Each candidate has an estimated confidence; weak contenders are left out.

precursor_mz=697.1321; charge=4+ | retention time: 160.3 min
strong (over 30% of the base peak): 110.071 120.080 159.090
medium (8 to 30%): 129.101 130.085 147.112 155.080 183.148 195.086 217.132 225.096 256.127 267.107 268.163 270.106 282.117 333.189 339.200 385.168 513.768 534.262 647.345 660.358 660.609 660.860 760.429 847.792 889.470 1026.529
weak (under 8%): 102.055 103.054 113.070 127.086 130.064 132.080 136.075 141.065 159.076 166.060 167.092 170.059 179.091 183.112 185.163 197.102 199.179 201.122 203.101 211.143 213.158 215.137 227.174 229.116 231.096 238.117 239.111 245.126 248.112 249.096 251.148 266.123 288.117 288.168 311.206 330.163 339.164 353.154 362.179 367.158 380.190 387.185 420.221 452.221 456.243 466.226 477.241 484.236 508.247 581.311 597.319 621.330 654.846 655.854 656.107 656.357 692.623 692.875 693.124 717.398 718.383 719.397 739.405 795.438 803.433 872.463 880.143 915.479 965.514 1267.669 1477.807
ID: FPGTEVLLVSHGAPIGAIHELLGGSWK
Match confidence: 99%
Modified residues: none; Elemental formula: C130H201N33O35; Monoisotopic mass: 2784.4963 Da; Error: +1.1 ppm; Explained intensity: 86%; Bond coverage: 15 of 26; Protein match: Phosphoglycerate mutase family protein (Bm6322, A0A4E9FJB8); Precursor neutral mass: 2784.499 Da; Stretches of unproven order: G3-V9, S10-H11, G12-A13, P14-I15, G16-I18
Annotated peaks: 147.11 y1, 333.19 y2, 420.22 y3, 477.24 y4, 534.26 y5, 647.35 y6, 760.43 y7, 889.47 y8, 1026.53 y9, 513.77 y9^2, 1267.67 y12, 1477.81 y14, 739.41 y14^2, 803.43 y16^2, 915.48 y18^2, 847.79 y25^3, 880.14 y26^3, 660.36 y26^4, 245.13 b2, 654.85 b13^2, 129.10 y1-H2O, 130.09 y1-NH3, 597.32 y11-NH3^2, 217.13 a2, 692.62 precursor-H2O^4, 692.88 precursor-NH3^4, 127.09 internal PG-CO, 141.07 internal GT-H2O, 155.08 internal PG, 159.08 internal GT, 167.09 internal HG-CO, 183.15 internal PI-CO, 185.16 internal VL-CO, 195.09 internal HG, 197.10 internal SH-CO, 199.18 internal LL-CO, 201.12 internal EV-CO, 203.10 internal TE-CO, 211.14 internal PI, 213.16 internal VL, 225.10 internal SH, 227.17 internal LL, 229.12 internal EV, 231.10 internal TE, 238.12 internal PGT-H2O, 239.11 internal HE-CO, 249.10 internal HE-H2O, 251.15 internal IH, 256.13 internal PGT, 266.12 internal HGA, 267.11 internal HE, 268.16 internal PIG, 270.11 internal GTE-H2O, 282.12 internal SHG, 288.12 internal GTE, 330.16 internal TEV, 339.20 internal GAPI, 353.15 internal SHGA, 362.18 internal IHE-H2O, 380.19 internal IHE, 385.17 internal PGTE, 387.19 internal GTEV, 484.24 internal PGTEV, 102.06 Imm-E, 110.07 Imm-H, 120.08 Imm-F, 159.09 Imm-W, 660.61 y26^4+i, 660.86 y26^4+2i, 693.12 precursor-NH3^4+i

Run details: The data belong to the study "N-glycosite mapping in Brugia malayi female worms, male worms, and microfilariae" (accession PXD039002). Organism of origin: Brugia malayi. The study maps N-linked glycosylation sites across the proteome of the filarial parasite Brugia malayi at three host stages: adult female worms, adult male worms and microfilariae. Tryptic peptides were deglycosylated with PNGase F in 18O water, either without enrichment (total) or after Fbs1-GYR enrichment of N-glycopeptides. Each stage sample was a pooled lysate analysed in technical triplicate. Conditions of this sample: material: microfilariae; time: microfilariae; treatment: PNGase F deglycosylation in 18O water; extract: total tryptic peptides (no enrichment). Enzyme: trypsin. Instrument = Q Exactive; fragmentation = HCD.